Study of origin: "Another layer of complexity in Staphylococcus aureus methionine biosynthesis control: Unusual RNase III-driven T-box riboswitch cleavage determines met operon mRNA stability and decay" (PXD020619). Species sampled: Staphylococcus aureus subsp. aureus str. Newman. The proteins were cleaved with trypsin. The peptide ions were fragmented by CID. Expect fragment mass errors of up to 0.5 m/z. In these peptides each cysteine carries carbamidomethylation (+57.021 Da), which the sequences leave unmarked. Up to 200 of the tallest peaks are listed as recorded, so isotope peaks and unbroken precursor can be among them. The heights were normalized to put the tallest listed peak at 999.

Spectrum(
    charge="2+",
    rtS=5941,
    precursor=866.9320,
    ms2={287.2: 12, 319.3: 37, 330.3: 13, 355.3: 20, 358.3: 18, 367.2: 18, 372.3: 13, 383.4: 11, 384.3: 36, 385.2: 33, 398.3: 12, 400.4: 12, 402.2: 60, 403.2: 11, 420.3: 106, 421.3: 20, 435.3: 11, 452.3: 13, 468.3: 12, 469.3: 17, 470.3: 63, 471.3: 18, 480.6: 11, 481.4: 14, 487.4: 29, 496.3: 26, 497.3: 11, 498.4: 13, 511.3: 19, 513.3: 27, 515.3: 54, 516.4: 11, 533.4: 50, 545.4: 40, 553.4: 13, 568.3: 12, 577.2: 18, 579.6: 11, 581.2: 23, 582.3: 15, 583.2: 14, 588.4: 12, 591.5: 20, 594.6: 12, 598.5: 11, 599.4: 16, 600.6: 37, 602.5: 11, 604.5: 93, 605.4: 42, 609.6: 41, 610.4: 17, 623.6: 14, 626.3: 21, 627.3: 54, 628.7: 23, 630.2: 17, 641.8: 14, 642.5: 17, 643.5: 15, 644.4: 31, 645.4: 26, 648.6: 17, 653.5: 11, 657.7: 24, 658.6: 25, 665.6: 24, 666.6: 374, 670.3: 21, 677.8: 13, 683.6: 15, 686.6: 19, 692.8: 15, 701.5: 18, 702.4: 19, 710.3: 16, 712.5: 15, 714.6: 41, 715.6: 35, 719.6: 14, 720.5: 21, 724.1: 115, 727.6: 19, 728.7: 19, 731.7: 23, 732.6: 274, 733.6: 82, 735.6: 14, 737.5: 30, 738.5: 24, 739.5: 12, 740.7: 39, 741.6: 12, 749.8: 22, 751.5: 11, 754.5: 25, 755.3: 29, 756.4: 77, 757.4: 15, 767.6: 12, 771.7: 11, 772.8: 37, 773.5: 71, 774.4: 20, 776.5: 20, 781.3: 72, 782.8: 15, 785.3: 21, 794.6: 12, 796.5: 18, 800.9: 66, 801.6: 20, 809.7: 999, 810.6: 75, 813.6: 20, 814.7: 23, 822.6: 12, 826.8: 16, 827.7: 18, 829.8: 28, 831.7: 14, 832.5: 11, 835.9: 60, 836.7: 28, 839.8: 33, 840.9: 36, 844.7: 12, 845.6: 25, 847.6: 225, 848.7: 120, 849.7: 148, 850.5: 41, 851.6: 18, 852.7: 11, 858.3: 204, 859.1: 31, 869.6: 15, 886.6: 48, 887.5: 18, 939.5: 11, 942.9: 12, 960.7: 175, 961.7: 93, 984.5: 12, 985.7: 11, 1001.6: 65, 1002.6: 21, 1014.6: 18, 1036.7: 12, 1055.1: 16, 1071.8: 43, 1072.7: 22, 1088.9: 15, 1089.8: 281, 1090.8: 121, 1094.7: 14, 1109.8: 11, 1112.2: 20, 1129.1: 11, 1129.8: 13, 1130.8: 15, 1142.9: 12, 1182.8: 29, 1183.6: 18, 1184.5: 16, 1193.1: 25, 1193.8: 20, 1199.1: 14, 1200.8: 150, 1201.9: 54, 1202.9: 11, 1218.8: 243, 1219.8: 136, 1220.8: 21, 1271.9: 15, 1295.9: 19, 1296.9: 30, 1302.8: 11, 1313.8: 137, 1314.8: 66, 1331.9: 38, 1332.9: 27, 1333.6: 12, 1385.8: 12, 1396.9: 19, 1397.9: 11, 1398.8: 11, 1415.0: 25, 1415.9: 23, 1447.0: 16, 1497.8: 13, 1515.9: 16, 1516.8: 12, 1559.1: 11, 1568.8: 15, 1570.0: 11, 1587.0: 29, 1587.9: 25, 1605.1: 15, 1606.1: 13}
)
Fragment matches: [(319.3, "y3"), (384.3, "b4-H2O"), (402.2, "b4"), (403.2, "b4 isotope"), (420.3, "y4"), (421.3, "y4 isotope"), (487.4, "a5"), (515.3, "b5"), (533.4, "y5"), (604.5, "y6"), (605.4, "y6 isotope"), (627.3, "b6-NH3"), (644.4, "b6"), (666.6, "y12²⁺"), (714.6, "y7-H2O"), (724.1, "y13²⁺"), (732.6, "y7"), (733.6, "y7 isotope"), (756.4, "b7-NH3"), (757.4, "b7-NH3 isotope"), (773.5, "b7"), (774.4, "b7 isotope"), (809.7, "y15²⁺"), (847.6, "y8"), (848.7, "y8 isotope"), (858.3, "prec-H2O²⁺"), (886.6, "b8"), (887.5, "b8 isotope"), (960.7, "y9"), (961.7, "y9 isotope"), (1001.6, "b9"), (1002.6, "b9 isotope"), (1071.8, "y10-H2O"), (1089.8, "y10"), (1090.8, "y10 isotope"), (1200.8, "y11-H2O or b11"), (1218.8, "y11"), (1219.8, "y11 isotope"), (1313.8, "b12 or y12-H2O"), (1331.9, "y12"), (1332.9, "y12 isotope"), (1587.0, "b15"), (1587.9, "b15 isotope")]
Proposed sequence: DGNDLEEIDKAITTAK
Probability: 0.99
PTMs: none; Theoretical neutral mass: 1731.8527 Da; Precursor error: -1.9 ppm; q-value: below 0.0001; Protein match: Transketolase (tkt, P66962); Species: Staphylococcus aureus; Measured neutral mass: 1731.849 Da; Residues the ladder does not order: G2-N3, T14-A15